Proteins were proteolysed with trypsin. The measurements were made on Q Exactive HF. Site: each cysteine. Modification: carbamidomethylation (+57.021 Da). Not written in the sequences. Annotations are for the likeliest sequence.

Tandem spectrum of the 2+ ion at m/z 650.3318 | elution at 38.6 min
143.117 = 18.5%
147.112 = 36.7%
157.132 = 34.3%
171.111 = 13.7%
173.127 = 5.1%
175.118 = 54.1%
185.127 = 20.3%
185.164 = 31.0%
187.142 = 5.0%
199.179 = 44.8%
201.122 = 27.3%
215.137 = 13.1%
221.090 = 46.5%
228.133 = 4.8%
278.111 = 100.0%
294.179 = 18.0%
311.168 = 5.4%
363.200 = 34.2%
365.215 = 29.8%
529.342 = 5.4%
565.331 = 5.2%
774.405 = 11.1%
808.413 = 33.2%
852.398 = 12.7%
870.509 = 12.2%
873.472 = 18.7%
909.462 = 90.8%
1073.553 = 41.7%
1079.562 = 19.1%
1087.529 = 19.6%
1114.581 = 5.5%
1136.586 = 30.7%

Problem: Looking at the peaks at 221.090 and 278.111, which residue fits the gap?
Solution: Measured gap 57.021 versus residue mass 57.021: a match to glycine (G).

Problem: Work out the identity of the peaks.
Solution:
ion	m/z
int(GL-28)	143.117
y1	147.112
int(GL)	171.111
int(TV-28)	173.127
int(LT-28)	187.142
int(TV)	201.122
int(LT)	215.137
b2	221.090
int(GGL)	228.133
b3	278.111
y2	294.179
y3	365.215
y5	565.331
y7	808.413
y8	909.462
y10	1079.562
y11	1136.586

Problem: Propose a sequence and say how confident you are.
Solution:
* YGGLTNETVAFK [very high]

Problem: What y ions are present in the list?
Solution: y1, y2, y3, y5, y7, y8, y10 and y11.

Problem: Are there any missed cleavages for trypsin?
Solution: No, none.

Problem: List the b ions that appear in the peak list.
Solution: b2 and b3.